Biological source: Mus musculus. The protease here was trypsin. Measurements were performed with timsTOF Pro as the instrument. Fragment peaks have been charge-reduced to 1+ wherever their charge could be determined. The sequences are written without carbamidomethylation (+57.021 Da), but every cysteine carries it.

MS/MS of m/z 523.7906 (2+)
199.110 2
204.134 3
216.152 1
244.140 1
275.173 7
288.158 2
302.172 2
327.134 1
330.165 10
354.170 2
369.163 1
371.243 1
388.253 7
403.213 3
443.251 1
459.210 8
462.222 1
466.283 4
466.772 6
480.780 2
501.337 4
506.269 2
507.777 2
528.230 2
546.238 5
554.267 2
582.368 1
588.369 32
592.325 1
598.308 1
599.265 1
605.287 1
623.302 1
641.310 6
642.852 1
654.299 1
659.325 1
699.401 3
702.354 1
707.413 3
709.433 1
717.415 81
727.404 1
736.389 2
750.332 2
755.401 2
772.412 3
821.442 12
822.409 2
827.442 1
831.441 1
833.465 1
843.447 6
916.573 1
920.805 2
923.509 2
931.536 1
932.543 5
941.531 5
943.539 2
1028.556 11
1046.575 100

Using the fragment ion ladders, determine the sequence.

Taking the precursor at m/z 523.7906 with its charge of 2+, we get a neutral mass of 1045.567 Da.

The y series goes from the C-terminus, and its starting value is water plus a proton (19.018):
y2 204.134: +185.116 = perhaps G + K (order unknown)
y3 275.173: +71.039 = A
y4 388.253: +113.080 = L/I
y5 501.337: +113.084 = L/I
y6 588.369: +87.032 = S
y7 717.415: +129.046 = E
y 931.536: +214.121 = perhaps L/I + T (order unknown)
From the final y ion to the full peptide (MH+): 115.04 = D

b series read N-terminus first; origin at a proton (1.007):
b 330.165: +329.158 = a gap of unknown composition
b 459.210: +129.045 = E
b 546.238: +87.028 = S
b 659.325: +113.087 = L/I
b 772.412: +113.087 = L/I
b 843.447: +71.035 = A
What remains between the final b ion and the whole peptide (MH+, less water)? 185.12 = perhaps G + K (order unknown)

Result: D<gap 214.121>ESLLA<gap 185.116>, incomplete where a mass is shown. Leu and Ile weigh the same, so both are written L.

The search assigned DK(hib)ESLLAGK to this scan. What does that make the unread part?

214.121 = K(hib) (calculated 214.132)
185.116 = GK (calculated 185.116)
Calculated mass 1045.566 Da; observed 1045.567 Da.

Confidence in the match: 90%
Peak labels: 204.134 y(2) | 275.173 y(3) | 302.172 a(2) | 330.165 b(2) | 388.253 y(4) | 443.251 internal ESLL | 459.210 b(3) | 466.283 y(8)(2+) | 501.337 y(5) | 528.230 b(4)-H2O | 546.238 b(4) | 588.369 y(6) | 641.310 b(5)-H2O | 659.325 b(5) | 699.401 y(7)-H2O | 717.415 y(7) | 772.412 b(6) | 843.447 b(7) | 931.536 y(8) | 1046.575 precursor